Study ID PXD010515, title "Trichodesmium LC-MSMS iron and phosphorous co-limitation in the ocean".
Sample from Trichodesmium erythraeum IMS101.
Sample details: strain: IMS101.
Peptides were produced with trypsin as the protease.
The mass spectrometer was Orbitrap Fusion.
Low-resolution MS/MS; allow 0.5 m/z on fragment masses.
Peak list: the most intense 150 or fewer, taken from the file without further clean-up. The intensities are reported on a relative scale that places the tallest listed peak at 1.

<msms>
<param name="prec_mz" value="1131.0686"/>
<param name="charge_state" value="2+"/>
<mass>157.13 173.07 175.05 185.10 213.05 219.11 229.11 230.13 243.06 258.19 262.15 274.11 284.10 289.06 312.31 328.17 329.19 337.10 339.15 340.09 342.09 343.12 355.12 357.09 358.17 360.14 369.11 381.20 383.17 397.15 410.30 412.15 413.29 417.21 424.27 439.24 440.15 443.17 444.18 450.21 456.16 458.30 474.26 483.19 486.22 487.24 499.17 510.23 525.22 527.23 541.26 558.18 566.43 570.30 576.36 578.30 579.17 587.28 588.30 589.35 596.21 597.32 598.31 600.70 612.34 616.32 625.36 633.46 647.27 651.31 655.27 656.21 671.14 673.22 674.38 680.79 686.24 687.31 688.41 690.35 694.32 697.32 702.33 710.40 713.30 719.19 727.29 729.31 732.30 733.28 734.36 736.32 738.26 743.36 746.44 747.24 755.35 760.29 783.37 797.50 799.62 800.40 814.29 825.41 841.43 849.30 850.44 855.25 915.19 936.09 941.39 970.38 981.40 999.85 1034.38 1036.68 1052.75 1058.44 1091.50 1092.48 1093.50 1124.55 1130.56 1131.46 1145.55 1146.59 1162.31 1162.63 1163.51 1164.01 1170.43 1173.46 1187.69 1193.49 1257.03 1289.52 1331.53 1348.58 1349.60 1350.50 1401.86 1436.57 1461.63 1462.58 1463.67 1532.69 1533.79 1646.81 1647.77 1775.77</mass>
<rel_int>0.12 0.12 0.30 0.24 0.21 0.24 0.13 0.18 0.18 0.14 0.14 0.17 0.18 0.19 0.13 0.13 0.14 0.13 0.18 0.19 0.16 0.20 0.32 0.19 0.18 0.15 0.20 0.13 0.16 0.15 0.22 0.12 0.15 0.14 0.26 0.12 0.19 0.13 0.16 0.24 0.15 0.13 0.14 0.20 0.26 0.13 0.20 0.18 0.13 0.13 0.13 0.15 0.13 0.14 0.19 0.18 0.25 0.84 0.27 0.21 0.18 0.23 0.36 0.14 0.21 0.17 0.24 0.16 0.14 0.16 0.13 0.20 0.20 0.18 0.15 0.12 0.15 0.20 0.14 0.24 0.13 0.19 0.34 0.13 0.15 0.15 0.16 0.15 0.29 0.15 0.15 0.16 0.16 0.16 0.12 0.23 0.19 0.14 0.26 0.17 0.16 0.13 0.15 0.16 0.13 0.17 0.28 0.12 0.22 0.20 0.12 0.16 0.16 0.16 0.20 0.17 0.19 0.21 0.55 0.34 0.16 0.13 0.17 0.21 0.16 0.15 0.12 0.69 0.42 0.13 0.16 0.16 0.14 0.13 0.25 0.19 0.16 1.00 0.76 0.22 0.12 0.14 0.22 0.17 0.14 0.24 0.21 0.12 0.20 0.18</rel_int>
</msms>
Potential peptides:
1) LASTIENAIWANQFDNLANR, 99%
Modifications: none; Monoisotopic mass: 2260.1236 Da; Error: -0.4 ppm; Matched intensity: 32%; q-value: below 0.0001; Protein: cysteine synthase (Tery_4742, Q10VM5); Residues: 134-153; Protein's organism: Trichodesmium erythraeum; Stretches of unproven order: L1-A2, S3-I5, N12-Q13, N16-L17
Assignments: {"175.05": "y1", "289.06": "y2", "360.14": "y3", "587.28": "y5", "702.33": "y6", "849.30": "y7", "1091.50": "y9", "1162.63": "y10", "1348.58": "y11", "1461.63": "y12", "1532.69": "y13", "1646.81": "y14", "1775.77": "y15", "185.10": "b2", "486.22": "b5", "729.31": "b7", "800.40": "b8", "343.12": "y3-NH3", "570.30": "y5-NH3", "1331.53": "y11-NH3", "355.12": "b4-H2O", "597.32": "b6-H2O", "783.37": "b8-NH3", "157.13": "a2", "458.30": "a5", "588.30": "y5+i", "1092.48": "y9+i", "1163.51": "y10+i", "1349.60": "y11+i", "1462.58": "y12+i", "1533.79": "y13+i"}